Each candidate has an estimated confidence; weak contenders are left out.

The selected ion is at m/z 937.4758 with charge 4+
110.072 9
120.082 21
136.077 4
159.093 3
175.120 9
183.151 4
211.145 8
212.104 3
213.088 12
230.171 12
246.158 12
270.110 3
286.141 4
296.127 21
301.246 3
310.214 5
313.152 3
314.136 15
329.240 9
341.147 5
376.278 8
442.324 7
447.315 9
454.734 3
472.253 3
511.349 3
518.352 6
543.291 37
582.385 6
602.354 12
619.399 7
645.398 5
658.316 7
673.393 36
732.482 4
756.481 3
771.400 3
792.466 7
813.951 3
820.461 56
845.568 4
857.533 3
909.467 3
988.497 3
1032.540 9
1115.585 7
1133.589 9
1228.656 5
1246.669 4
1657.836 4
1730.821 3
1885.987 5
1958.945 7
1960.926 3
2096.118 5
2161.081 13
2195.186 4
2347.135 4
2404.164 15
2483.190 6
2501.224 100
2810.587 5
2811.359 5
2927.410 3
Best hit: (tmt)-VLC(cam)AFPDTLPGGEWTGNPVREELAHLDAPEAR
Confidence: 99%
PTMs: a TMT 6/10/11-plex tag on the N-terminus and carbamidomethylation on C3; Calculated monoisotopic mass: 3745.8725 Da; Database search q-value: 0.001; Protein: UDP-N-acetylglucosamine--N-acetylmuramyl-(pentapeptide) pyrophosphoryl-undecaprenol N-acetylglucosamine transferase (murG, Q0K6M4); Residues: 143-174; Observed mass: 3745.874 Da; Stretches of unproven order: P6-D7, G12-E13, W14-A24, P29-E30
Identified fragments:
y1 +R	175.120
y2 +A	246.158
y4 +PE	472.253
y5 +A	543.291
y6 +D	658.316
y7 +L	771.400
y8^2 +H	454.734
y19	2161.081
y21 +GE	2347.135
y22 +G	2404.164
y23 +P	2501.224
b1 +(tmt)-V	329.240
b2 +L	442.324
b3 +C(cam)	602.354
b4 +A	673.393
b5 +F	820.461
b7 +PD	1032.540
b8 +T	1133.589
b9 +L	1246.669
b8-H2O	1115.585
b9-H2O	1228.656
a1	301.246
a4	645.398
a5	792.466
internal-LP-CO	183.151
internal-LP	211.145
internal-NP	212.104
internal-PD	213.088
internal-PDT-H2O	296.127
internal-PDT	314.136
internal-PGGE	341.147
Imm-H	110.072
Imm-F	120.082
Imm-W	159.093
tag ion	230.171

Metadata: Taxon: Cupriavidus necator H16. Conditions of this sample: strain: H16; material: cells. Digestion protease: trypsin. Source instrument: Q Exactive. Fragments with a clear isotope pattern were recalculated as singly charged ions.